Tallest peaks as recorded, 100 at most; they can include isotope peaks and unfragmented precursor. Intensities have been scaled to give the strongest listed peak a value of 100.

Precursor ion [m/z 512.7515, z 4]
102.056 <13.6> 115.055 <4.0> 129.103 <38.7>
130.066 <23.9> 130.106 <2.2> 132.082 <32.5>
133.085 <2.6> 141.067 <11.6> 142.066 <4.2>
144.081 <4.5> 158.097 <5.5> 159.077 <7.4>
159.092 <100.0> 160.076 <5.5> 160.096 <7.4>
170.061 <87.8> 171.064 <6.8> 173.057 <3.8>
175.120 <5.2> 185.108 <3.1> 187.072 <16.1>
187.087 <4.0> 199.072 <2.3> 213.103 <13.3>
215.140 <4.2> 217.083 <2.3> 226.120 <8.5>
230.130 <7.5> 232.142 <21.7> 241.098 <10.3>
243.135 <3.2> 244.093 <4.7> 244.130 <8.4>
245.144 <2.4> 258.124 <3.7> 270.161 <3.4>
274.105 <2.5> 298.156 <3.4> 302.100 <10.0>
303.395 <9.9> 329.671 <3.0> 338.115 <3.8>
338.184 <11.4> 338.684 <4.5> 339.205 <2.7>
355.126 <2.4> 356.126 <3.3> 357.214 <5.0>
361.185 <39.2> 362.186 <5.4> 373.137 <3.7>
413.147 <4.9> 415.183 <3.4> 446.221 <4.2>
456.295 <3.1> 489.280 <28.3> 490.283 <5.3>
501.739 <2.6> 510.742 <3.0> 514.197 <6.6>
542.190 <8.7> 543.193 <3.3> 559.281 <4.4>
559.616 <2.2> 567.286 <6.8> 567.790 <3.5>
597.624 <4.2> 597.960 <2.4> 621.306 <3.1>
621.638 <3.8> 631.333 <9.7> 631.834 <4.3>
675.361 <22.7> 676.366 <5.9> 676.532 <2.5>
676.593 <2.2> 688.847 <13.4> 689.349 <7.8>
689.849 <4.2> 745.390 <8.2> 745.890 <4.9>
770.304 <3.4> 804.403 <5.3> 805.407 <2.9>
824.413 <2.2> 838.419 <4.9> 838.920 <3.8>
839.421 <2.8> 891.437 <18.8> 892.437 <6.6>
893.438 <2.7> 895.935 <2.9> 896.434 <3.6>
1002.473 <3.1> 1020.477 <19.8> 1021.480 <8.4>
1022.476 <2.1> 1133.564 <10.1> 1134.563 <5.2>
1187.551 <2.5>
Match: WADGEIDKIESEWKEGR
How sure: 0.99
Formula: C90H134N24O31
Calculated monoisotopic mass: 2046.9647 Da
Precursor error: +6.0 ppm
Intensity explained: 62%
Cleavages seen: 15 of 16
From protein: ATP synthase subunit b, mitochondrial (ATPsynB, Q94516)
Residues: 113-129
Measured neutral mass: 2046.977 Da
Interpreted peaks: imm(E) (102.056); AD-CO internal (159.077); imm(W) (159.092); imm(W) 13C (160.096); DG internal (173.057); y1 (175.120); AD internal (187.072); ES-H2O internal (199.072); EI-CO internal (215.140); ES internal (217.083); a2 (230.130); y2 (232.142); EI internal (243.135); ADG internal (244.093); DK internal (244.130); y4²⁺ (245.144); b2 (258.124); DGE internal (302.100); y5-NH3²⁺ (329.671); y5²⁺ (338.184); y5²⁺ 13C (338.684); IDK internal (357.214); y3 (361.185); y3 13C (362.186); ADGE internal (373.137); DGEI internal (415.183); y7²⁺ (446.221); y4 (489.280); y4 13C (490.283); y8-H2O²⁺ (501.739); y8²⁺ (510.742); y14³⁺ (559.281); y14³⁺ 13C (559.616); y9²⁺ (567.286); y9²⁺ 13C (567.790); y15³⁺ (597.624); y15³⁺ 13C (597.960); y16³⁺ (621.306); y16³⁺ 13C (621.638); y10²⁺ (631.333); y10²⁺ 13C (631.834); y5 (675.361); y5 13C (676.366); y11²⁺ (688.847); y11²⁺ 13C (689.349); y11²⁺ 13C2 (689.849); y12²⁺ (745.390); y12²⁺ 13C (745.890); y6 (804.403); y6 13C (805.407); y14²⁺ (838.419); y14²⁺ 13C (838.920); y14²⁺ 13C2 (839.421); y7 (891.437); y7 13C (892.437); y7 13C2 (893.438); y15²⁺ (895.935); y15²⁺ 13C (896.434); y8-H2O (1002.473); y8 (1020.477); y8 13C (1021.480); y8 13C2 (1022.476); y9 (1133.564); y9 13C (1134.563)

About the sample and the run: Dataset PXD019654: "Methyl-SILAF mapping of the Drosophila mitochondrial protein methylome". Material from Drosophila melanogaster was analysed. Protein digestion was performed with trypsin. Dissociation method: HCD.